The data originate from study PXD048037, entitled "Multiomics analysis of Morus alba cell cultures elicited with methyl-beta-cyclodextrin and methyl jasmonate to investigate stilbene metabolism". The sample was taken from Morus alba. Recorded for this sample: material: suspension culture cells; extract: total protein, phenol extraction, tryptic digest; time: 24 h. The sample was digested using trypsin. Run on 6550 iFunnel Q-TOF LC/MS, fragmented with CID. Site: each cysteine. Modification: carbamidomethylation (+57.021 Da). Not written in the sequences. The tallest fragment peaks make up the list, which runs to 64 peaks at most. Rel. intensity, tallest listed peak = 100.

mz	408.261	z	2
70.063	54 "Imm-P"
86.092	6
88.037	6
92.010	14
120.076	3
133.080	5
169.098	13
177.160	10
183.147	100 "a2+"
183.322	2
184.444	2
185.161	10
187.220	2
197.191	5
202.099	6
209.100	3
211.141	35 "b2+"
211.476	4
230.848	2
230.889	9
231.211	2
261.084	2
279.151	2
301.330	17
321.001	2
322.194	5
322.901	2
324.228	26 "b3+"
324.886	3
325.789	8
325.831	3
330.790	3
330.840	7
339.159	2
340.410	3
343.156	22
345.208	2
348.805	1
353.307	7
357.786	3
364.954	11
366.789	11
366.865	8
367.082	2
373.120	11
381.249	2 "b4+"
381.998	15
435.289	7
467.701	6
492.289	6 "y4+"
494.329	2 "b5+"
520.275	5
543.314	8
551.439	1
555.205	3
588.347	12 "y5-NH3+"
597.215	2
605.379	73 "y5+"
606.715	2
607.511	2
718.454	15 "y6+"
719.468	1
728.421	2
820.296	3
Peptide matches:
1. PILGIFR [fairly confident]
Modifications: none
Bond coverage: 5 of 6
Protein match: acetyl-CoA C-acyltransferase (L484_017921, W9RJR4)
Observed mass: 814.507 Da
Termini: one end was not made by the enzyme
Stretches of unproven order: F6-R7